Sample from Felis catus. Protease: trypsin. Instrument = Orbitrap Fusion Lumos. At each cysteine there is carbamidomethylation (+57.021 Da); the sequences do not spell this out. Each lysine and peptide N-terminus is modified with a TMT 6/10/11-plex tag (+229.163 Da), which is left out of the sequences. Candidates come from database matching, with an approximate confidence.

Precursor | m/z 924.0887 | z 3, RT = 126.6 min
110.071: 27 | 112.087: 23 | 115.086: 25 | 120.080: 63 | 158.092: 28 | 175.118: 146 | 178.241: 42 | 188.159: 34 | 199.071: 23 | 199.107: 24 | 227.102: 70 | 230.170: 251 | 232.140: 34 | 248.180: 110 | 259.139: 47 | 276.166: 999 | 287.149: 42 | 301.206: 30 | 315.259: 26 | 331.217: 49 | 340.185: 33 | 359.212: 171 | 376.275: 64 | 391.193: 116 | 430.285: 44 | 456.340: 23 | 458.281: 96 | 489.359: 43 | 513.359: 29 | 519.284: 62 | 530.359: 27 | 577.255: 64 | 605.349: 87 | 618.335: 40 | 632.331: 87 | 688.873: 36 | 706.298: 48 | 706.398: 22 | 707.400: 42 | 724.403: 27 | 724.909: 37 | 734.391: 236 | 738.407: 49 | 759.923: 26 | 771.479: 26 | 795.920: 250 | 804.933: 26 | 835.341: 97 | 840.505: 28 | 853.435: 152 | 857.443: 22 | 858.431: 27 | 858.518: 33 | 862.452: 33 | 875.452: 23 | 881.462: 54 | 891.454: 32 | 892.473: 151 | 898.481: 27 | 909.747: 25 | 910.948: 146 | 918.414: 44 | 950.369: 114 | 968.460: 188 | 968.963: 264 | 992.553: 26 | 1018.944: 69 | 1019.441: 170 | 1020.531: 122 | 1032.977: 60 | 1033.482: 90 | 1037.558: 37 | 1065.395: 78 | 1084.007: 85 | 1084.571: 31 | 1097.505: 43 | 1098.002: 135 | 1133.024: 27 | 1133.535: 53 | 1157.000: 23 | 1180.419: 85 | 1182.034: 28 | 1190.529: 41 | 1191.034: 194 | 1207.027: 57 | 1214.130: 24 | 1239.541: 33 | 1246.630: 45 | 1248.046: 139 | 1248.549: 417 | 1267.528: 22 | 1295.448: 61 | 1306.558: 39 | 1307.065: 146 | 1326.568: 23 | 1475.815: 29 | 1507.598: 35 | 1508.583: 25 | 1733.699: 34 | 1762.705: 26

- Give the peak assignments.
  - 175.118: y1
- 276.166: y2
- 391.193: y3
- 577.255: y5
- 706.298: y6
- 835.341: y7
- 950.369: y8
- 1065.395: y9
- 1180.419: y10
- 1295.448: y11
- 1507.598: y13
- 1733.699: y15
- 1018.944: y17^2
- 1157.000: y19^2
- 359.212: b1
- 458.281: b2
- 605.349: b3
- 734.391: b4
- 881.462: b5
- 1037.558: b6
- 519.284: b6^2
- 632.331: b8^2
- 688.873: b9^2
- 1475.815: b10
- 738.407: b10^2
- 795.920: b11^2
- 853.435: b12^2
- 910.948: b13^2
- 968.460: b14^2
- 1032.977: b15^2
- 1097.505: b16^2
- 1133.024: b17^2
- 1190.529: b18^2
- 1248.046: b19^2
- 158.092: y1-17
- 259.139: y2-17
- 1020.531: b6-17
- 1246.630: b8-17
- 1239.541: b19-17^2
- 331.217: a1
- 430.285: a2
- 706.398: a4
- 918.414: parent-17^3
- 199.107: int(PE-28)
- 227.102: int(PE)
- 340.185: int(PEL)
- 112.087: R-17 immonium
- 120.080: F immonium
- 230.170: cleaved tag
- 968.963: b14^2 isotope
- 1033.482: b15^2 isotope
- 1133.535: b17^2 isotope

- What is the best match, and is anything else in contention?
  EVFEFRPELVDDDDEEADDTR
Confidence in the match: 99%